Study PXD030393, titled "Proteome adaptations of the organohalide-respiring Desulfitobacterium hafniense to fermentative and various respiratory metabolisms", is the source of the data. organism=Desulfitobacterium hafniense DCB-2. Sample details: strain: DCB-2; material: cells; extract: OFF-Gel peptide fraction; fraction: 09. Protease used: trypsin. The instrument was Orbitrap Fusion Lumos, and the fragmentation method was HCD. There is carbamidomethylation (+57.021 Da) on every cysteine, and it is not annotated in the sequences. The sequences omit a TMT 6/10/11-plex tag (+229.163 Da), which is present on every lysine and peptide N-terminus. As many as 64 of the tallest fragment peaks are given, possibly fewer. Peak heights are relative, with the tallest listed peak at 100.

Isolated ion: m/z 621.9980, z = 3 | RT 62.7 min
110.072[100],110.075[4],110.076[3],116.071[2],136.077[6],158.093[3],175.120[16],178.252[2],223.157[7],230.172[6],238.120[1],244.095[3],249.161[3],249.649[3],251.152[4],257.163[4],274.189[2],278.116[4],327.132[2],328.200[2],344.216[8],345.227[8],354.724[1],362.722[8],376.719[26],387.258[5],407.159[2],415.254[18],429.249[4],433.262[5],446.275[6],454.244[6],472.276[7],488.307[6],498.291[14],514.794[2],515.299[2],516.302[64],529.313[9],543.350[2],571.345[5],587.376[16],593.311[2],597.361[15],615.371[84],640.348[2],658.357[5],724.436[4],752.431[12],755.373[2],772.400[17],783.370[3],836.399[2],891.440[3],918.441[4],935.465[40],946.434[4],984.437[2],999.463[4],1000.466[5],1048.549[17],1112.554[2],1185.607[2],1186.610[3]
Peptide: NATVHIYNEM(+15.99)TAVR (0.99)
Calculated monoisotopic mass: 1862.9512 Da | Error: +11.3 ppm | Share of listed intensity explained: 89% | Backbone bonds with an ion: 12 of 13 | Protein match: Nucleotidyltransferase substrate binding protein, HI0074 family (Dhaf_0348, B8G1P2) | Protein positions: 93-106 | Precursor neutral mass: 1862.972 Da | Order taken from the database: N8-E9
Identified fragments:
110.072 → imm H
136.077 → imm Y
158.093 → y1-NH3
175.120 → y1
223.157 → internal HI-CO
230.172 → cleaved tag
244.095 → internal NE
251.152 → internal HI
257.163 → y2-NH3
274.189 → y2
278.116 → internal YN
328.200 → y3-NH3
344.216 → b1
345.227 → y3
376.719 → b5^2+
387.258 → a2
407.159 → internal YNE
415.254 → b2
429.249 → y4-NH3
433.262 → b6^2+
446.275 → y4
488.307 → a3
498.291 → b3-H2O
514.794 → b7^2+
516.302 → b3
529.313 → y5-CH4SO
587.376 → a4
593.311 → y5
597.361 → b4-H2O
615.371 → b4
658.357 → y6-CH4SO
724.436 → a5
752.431 → b5
772.400 → y7-CH4SO
836.399 → y7
935.465 → y8-CH4SO
999.463 → y8
1000.466 → y8 13C
1048.549 → y9-CH4SO
1112.554 → y9
1185.607 → y10-CH4SO
1186.610 → y10-CH4SO 13C